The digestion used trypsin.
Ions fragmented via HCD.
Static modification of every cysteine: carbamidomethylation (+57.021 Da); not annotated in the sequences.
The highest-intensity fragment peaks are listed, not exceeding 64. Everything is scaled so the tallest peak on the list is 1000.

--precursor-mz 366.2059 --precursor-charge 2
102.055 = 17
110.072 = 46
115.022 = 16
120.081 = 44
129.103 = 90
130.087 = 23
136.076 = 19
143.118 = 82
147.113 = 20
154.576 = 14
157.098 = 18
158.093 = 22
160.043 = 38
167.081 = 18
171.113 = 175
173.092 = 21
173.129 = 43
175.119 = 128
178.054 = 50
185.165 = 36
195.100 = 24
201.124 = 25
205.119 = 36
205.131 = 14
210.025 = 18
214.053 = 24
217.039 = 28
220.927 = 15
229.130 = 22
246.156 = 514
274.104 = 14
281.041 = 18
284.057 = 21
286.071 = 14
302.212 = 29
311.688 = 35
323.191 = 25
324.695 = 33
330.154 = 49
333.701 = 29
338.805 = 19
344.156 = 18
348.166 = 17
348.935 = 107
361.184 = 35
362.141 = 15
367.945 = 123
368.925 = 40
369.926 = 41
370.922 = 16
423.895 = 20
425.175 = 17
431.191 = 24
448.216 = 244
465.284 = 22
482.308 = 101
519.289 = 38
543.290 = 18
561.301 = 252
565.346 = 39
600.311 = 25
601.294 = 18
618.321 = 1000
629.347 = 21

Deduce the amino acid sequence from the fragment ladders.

From precursor m/z 366.2059 and charge 2+, the neutral mass comes to 730.397 Da.

y ladder as read from the C-terminus, with water plus a proton (19.018) as the base:
y1 175.119: +156.101 = R
y2 246.156: +71.037 = A
y3 361.184: +115.028 = D
y4 448.216: +87.032 = S
y5 561.301: +113.085 = L/I
y6 618.321: +57.020 = G
Delta mass, final y ion to intact peptide (MH+): 113.08 = L/I

The spectrum is assigned to IGLSDAR, calculated mass 730.397 Da. The ladders do not distinguish L from I.

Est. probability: 99%
Peaks accounted for:
  175.119 y1
  246.156 y2
  361.184 y3
  448.216 y4
  561.301 y5
  618.321 y6
  171.113 b2
  158.093 y1-NH3
  229.130 y2-NH3
  344.156 y3-NH3
  431.191 y4-NH3
  543.290 y5-H2O
  600.311 y6-H2O
  601.294 y6-NH3
  143.118 a2
  173.129 internal LS-CO
  201.124 internal LS
  274.104 internal SDA